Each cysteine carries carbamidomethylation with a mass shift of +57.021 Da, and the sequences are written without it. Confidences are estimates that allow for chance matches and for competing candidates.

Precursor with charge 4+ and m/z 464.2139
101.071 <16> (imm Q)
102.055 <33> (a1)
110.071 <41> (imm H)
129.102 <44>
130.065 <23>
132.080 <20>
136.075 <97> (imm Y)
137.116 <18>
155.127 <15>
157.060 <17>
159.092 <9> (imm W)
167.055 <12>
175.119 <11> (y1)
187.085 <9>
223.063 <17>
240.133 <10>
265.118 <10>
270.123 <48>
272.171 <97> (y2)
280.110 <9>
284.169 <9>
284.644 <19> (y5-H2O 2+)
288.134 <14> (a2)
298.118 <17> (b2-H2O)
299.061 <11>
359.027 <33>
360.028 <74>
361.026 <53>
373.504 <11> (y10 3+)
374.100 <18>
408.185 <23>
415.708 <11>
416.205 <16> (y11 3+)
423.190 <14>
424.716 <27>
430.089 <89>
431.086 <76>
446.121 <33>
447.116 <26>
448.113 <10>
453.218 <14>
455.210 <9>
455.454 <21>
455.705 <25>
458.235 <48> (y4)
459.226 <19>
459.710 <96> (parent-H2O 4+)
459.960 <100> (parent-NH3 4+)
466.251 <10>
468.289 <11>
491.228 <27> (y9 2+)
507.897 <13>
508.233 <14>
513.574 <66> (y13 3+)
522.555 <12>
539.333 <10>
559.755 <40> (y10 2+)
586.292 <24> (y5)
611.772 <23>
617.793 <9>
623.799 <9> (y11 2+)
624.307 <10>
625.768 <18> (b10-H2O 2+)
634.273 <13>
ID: EWYEKHGNSHQGEPR (prob. 99%)
Molecular formula: C80H112N26O26 | Matched intensity: 45% | Protein's organism: Homo sapiens | Neutral mass: 1852.826 Da | Stretches of unproven order: E1-W2, Y3-E4, G7-H10, G12-E13

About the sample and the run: Taxonomy: Homo sapiens. Proteins were cut into peptides with trypsin. Fragmentation | HCD.